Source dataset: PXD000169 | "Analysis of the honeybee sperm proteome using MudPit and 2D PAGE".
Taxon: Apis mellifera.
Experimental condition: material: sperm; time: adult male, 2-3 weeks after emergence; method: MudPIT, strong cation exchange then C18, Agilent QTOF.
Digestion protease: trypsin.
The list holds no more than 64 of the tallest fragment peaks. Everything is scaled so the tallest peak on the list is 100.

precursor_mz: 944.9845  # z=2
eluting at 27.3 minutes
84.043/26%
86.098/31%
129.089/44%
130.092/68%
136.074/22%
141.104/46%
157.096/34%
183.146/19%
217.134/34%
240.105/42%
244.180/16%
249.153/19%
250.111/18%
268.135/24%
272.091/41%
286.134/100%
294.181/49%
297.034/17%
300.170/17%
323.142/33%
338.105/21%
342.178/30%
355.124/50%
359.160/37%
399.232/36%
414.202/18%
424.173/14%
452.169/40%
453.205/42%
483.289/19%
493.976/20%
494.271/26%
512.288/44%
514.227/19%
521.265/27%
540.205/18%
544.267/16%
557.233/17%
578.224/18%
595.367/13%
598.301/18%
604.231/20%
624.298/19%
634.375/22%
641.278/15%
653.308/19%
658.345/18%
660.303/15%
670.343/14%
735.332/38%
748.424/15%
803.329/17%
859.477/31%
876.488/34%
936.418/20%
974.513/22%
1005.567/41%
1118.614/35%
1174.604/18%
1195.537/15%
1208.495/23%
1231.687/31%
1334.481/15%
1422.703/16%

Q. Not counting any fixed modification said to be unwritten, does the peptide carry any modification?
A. No reportable modification.

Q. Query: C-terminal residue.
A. The residue is lysine (K).

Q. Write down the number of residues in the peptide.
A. It contains 16 residues.

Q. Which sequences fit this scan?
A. EQDPSTLLEQNLNIFK 99%

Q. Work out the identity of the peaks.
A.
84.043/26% imm E-H2O
86.098/31% imm L/I
129.089/44% none
130.092/68% none
136.074/22% none
141.104/46% none
157.096/34% none
183.146/19% none
217.134/34% none
240.105/42% b2-H2O
244.180/16% none
249.153/19% none
250.111/18% none
268.135/24% none
272.091/41% none
286.134/100% PST internal
294.181/49% y2
297.034/17% none
300.170/17% none
323.142/33% none
338.105/21% none
342.178/30% NLN internal
355.124/50% b3-H2O
359.160/37% none
399.232/36% none
414.202/18% none
424.173/14% none
452.169/40% b4-H2O
453.205/42% none
483.289/19% none
493.976/20% none
494.271/26% y8-H2O^2
512.288/44% none
514.227/19% none
521.265/27% none
540.205/18% b5-NH3
544.267/16% none
557.233/17% b5
578.224/18% none
595.367/13% none
598.301/18% none
604.231/20% none
624.298/19% none
634.375/22% y5
641.278/15% none
653.308/19% none
658.345/18% y11-NH3^2
660.303/15% none
670.343/14% none
735.332/38% none
748.424/15% y6
803.329/17% none
859.477/31% y7-NH3
876.488/34% y7
936.418/20% none
974.513/22% none
1005.567/41% y8
1118.614/35% y9
1174.604/18% none
1195.537/15% none
1208.495/23% none
1231.687/31% y10
1334.481/15% none
1422.703/16% none

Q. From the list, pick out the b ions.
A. b5.

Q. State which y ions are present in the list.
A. y2, y5, y6, y7, y8, y9 and y10.

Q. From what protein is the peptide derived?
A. L-lactate dehydrogenase A-like 6A (411189, A0A7M7R5B5), residues 115 to 130.